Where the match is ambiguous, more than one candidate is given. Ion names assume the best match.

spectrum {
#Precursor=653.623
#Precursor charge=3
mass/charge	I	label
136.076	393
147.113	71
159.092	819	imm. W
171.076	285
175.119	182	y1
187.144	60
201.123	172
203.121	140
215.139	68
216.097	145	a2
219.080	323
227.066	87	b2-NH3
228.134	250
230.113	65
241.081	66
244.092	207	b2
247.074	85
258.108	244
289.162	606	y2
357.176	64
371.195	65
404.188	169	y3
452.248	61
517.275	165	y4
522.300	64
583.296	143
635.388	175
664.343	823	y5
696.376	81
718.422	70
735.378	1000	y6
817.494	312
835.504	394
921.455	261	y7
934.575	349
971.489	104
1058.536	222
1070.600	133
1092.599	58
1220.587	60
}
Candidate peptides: {"DQSEDFTNTWAFLDNR": "confident, 99%"}
Chemical formula: C85H119N23O31 | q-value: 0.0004 | Protein: Ubiquinone biosynthesis protein (NEMVEDRAFT_v1g193777, A7SUS2) | Residues: 249-264 | Precursor neutral mass: 1957.847 Da | Residues whose order the peaks leave open: D1-Q2, S3-T9

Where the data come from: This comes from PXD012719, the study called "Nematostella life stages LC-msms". Sample origin: Nematostella vectensis. The protease here was trypsin. Acquired on Q Exactive. The peak lists were processed by MaxQuant, which moves fragments of known charge to their 1+ m/z.